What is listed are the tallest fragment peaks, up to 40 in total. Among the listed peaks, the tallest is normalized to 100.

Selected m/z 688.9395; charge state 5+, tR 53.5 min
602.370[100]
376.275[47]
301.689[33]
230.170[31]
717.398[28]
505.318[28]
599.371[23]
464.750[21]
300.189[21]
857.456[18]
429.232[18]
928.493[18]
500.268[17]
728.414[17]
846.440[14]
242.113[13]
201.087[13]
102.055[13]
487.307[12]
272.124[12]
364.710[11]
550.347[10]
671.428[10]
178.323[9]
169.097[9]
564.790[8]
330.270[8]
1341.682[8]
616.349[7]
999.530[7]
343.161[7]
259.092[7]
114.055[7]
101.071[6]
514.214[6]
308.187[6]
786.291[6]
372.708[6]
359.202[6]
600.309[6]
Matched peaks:
- y1 +K(tmt), 376.275
- y2 +E, 505.318
- y3 +P, 602.370
- y3 2+, 301.689
- y4 +D, 717.398
- y4 2+, 359.202
- y5 +E, 846.440
- b1 +(ac)-A, 114.055
- b2 +Q, 242.113
- b3 +K(tmt), 599.371
- b3 2+, 300.189
- b4 +E, 728.414
- b4 2+, 364.710
- b5 +E, 857.456
- b5 2+, 429.232
- b6 +A, 928.493
- b6 2+, 464.750
- b7 +A, 999.530
- b7 2+, 500.268
- b8 2+ +E, 564.790
- b9 2+ +A, 600.309
- b11 +AA, 1341.682
- y2-H2O, 487.307
- internal-AP, 169.097
- internal-EA, 201.087
- internal-EE, 259.092
- internal-EAA, 272.124
- internal-AAEA, 343.161
- internal-K(tmt)EE, 616.349
- Imm-Q, 101.071
- Imm-E, 102.055
- cleaved tag, 230.170
Top hit: (ac)-AQK(tmt)EEAAEAAAPASQNGDDLENLEDPEK(tmt)
Match probability: 99%
PTMs: acetylation on the N-terminus, a TMT 6/10/11-plex tag on K3 and a TMT 6/10/11-plex tag on K28
Calculated mass: 3439.6633 Da
Intensity explained: 90%
Bond coverage: 15 of 27
Protein match: C->U-editing enzyme APOBEC-2 (Apobec2, Q9WV35)
Residues: 2-29
Organism: Mus musculus
Observed mass: 3439.661 Da
Order not fixed by the main ion series: P12-L23

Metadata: The sample comes from Mus musculus. The sample: strain: C57BL/6J; material: quadriceps muscle; extract: TiO2 phosphopeptide enrichment (acetyl-lysine flow-through); sex: female; mixed groups: young, aged, aged + Corylin, pooled reference. Peptides were generated by digestion with trypsin. MS/MS acquired on Orbitrap Fusion Lumos.